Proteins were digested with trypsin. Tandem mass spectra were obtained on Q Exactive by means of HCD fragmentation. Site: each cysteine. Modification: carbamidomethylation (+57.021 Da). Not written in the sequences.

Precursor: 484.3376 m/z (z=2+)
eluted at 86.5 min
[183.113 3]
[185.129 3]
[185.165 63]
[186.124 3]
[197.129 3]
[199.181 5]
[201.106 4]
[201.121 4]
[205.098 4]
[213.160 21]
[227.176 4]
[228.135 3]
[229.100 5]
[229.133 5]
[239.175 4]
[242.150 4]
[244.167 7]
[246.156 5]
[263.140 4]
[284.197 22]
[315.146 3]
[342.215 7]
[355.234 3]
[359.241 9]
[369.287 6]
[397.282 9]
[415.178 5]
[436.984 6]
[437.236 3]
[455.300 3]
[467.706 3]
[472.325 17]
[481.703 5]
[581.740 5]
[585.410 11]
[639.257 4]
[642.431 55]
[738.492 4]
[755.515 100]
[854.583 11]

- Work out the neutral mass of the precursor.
  966.661 Da, the result of (m/z minus 1.00728) times 2.

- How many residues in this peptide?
  9 residues long.

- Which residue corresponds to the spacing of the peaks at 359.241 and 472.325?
  Measured gap 113.084 versus residue mass 113.084: a match to leucine or isoleucine (L/I).

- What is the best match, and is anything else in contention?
  LVLGLLLAR
Reliability: near certain, 99%
Not ruled out: none close

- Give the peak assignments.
  755.515 -> y7, 185.165 -> a2, 642.431 -> y6, 284.197 -> internal LGL, 213.160 -> b2, 472.325 -> y4, 585.410 -> y5, 854.583 -> y8, 397.282 -> internal LGLL, 359.241 -> y3, 342.215 -> y3-17, 246.156 -> y2, 199.181 -> internal LL-28, 229.133 -> y2-17, 227.176 -> internal LL, 738.492 -> y7-17, 455.300 -> y4-17, 185.129 -> internal LA

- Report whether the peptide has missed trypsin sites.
  None present.

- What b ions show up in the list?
  b2.

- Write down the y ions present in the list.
  y2, y3, y4, y5, y6, y7 and y8.